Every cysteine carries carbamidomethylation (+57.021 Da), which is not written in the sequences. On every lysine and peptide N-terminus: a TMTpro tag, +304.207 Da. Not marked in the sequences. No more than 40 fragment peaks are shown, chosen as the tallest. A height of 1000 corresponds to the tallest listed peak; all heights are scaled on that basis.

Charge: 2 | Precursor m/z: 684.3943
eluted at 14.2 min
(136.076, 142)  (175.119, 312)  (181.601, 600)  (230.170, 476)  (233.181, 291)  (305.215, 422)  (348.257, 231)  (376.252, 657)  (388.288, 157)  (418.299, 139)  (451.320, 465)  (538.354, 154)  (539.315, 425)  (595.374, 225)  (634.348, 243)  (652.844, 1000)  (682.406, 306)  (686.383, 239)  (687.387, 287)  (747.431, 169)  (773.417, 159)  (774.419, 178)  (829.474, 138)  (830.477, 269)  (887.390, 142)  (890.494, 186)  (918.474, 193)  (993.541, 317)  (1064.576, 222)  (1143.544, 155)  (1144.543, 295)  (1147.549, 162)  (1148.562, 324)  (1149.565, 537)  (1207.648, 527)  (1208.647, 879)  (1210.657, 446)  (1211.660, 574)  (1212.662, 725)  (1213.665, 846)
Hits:
1. AYFSGSK, probability 0.99
Formula: C51[13C]14H100N10[15N]4O17
Theoretical neutral mass: 1366.7742 Da
Error: -0.1 ppm
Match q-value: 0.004
From protein: Thioredoxin domain-containing protein 17 (Txndc17, Q9CQM5)
Position in protein: 29-35
Organism: Mus musculus
Measured neutral mass: 1366.774 Da
Order not shown by the fragments: none
Assigned peaks: 451.320 [y1+], 538.354 [y2+], 595.374 [y3+], 682.406 [y4+], 829.474 [y5+], 376.252 [b1+], 539.315 [b2+], 686.383 [b3+], 773.417 [b4+], 348.257 [a1+], 136.076 [immonium Y], 305.215 [whole tag]

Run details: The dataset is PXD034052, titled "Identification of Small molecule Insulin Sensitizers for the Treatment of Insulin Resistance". The sample derives from Mus musculus. Conditions of this sample: multiplex: pooled TMTpro-16plex channels of mixed experimental conditions. Proteins were cut into peptides with trypsin. The instrument in this experiment was Orbitrap Eclipse; ions were fragmented by HCD.